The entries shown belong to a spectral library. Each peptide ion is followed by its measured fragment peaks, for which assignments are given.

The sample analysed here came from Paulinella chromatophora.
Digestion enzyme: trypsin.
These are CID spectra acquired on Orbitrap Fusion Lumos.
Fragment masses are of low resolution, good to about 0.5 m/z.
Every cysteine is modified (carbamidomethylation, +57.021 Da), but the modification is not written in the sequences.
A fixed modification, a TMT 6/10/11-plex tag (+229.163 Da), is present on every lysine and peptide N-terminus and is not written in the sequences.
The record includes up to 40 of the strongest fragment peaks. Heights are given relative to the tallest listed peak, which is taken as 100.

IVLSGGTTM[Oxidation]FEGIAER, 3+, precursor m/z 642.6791
304.14   12 [y2]
375.19   53 [y3]
376.07   6 [y3 iso1]
442.26   5 [b2]
447.46   5
461.91   10
470.87   29 [b8-H2O 2+]
488.31   7 [y4]
535.34   43 [y9 2+]
544.38   33 [b9-H2O 2+]
545.22   47 [y5]
553.53   9 [b9 2+]
555.33   10 [b3]
615.35   9
617.94   16 [b10-H2O 2+]
621.64   22
624.43   6 [b4-H2O]
626.80   11 [b10 2+]
627.70   13
630.76   100
632.13   6
674.27   20 [y6]
682.59   20
691.39   19 [b11 2+]
711.09   14 [b12-H2O 2+]
719.89   24 [b12 2+]
762.27   5
767.44   9 [b13-H2O 2+]
768.04   5
776.26   27 [b13 2+]
776.75   18
802.85   6 [b14-H2O 2+]
812.04   16 [b14 2+]
821.31   35 [y7]
822.23   14 [y7 iso1]
857.43   9 [b7]
867.39   5 [b15-H2O 2+]
876.34   8 [b15 2+]
968.40   15 [y8]
1105.53   8 [b9]
Reliability: 99%